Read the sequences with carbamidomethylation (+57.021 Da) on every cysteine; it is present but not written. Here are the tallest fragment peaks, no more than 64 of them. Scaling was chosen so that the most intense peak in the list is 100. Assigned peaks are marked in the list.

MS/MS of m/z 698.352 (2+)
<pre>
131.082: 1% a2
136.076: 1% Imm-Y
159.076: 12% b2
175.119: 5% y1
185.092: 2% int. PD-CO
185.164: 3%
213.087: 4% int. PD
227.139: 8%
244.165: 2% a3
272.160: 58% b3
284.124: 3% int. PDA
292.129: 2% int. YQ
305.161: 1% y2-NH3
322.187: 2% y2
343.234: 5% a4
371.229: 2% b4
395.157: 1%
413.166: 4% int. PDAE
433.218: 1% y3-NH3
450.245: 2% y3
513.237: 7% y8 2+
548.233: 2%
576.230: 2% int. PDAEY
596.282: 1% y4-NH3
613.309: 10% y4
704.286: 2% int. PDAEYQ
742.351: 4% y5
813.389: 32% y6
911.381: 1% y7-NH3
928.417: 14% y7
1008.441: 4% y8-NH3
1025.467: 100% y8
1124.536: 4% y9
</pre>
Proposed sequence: TGLVPDAEYQFR
Confidence: 99%
Mods: none
Formula: C63H94N16O20
Bonds covered: 10 of 11
Protein: Titin (TTN, Q8WZ42)

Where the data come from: In terms of species, the sample is from Homo sapiens. Sample conditions: clinical group: histologically normal; time: adult; material: heart; extract: basic reversed-phase peptide fractionation; method: basic reversed-phase fractionation, LTQ Orbitrap Velos; fraction: 02. Tandem mass spectra were obtained by HCD.